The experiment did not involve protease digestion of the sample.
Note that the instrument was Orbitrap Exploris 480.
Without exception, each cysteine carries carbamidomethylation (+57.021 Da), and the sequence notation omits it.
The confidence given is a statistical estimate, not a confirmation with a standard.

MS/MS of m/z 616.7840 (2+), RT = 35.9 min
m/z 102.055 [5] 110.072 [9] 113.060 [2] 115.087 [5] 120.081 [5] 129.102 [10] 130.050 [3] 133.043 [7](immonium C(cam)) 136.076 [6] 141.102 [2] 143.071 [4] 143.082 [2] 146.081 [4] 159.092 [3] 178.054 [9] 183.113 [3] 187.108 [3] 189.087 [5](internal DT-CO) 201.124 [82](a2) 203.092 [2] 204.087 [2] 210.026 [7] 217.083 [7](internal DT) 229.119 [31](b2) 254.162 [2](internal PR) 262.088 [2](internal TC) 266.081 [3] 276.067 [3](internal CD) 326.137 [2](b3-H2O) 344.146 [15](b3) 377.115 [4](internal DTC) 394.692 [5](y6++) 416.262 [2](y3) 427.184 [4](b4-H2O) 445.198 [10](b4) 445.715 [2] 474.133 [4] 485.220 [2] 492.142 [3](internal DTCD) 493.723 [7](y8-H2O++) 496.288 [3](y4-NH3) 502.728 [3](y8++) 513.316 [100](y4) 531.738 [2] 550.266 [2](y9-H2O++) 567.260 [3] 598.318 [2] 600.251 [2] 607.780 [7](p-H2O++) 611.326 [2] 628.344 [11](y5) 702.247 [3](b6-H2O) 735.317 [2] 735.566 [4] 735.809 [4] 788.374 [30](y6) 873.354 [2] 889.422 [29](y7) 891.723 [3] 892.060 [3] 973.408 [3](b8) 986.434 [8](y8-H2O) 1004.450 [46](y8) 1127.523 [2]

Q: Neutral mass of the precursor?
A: 1231.553 Da, which is the difference m/z − 1.00728 multiplied by 2.

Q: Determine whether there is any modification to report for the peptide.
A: No, nothing to report.

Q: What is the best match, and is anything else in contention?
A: DLDTCDPRQL
Certainty: very high

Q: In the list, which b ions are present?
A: b2, b3, b4 and b8.

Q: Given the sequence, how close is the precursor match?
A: Calc. m/z 616.7824, error +2.6 ppm.

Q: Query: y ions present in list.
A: y3, y4, y5, y6, y7 and y8.